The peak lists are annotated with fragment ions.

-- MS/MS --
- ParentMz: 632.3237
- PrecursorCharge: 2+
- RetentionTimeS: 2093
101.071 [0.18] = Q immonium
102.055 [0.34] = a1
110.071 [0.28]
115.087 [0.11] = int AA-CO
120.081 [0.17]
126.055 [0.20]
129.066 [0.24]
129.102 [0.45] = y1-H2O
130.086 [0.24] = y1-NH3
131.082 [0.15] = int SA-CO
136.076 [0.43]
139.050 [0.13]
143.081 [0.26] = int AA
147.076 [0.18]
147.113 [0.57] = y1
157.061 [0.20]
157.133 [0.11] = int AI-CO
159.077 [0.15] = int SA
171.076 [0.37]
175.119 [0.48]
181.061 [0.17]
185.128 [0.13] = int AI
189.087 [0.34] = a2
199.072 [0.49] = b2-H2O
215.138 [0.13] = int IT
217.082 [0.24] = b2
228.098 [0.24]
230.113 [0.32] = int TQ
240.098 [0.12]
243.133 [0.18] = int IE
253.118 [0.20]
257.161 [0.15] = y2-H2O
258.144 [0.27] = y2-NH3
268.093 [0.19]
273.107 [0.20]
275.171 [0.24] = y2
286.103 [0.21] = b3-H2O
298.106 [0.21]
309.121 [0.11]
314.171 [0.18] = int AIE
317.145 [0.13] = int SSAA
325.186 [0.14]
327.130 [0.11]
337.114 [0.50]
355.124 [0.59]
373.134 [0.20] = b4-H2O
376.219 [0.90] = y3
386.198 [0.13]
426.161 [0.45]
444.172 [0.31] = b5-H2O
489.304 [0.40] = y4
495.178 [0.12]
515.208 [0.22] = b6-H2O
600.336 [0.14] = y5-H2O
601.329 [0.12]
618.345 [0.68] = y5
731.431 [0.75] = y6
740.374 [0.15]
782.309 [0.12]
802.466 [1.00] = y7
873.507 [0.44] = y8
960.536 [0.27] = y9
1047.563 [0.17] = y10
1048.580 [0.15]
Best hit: ESSSAAIEITQK
Est. probability: 99%
Modifications: none
Molecular formula: C52H90N14O22
Bonds covered: 10 of 11
Neutral mass: 1262.633 Da
Order not fixed by the main ion series: E1-S2

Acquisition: The sample comes from Drosophila melanogaster. Digestion was done with trypsin. Mass spectrometer: Q Exactive. Fragmentation method: HCD.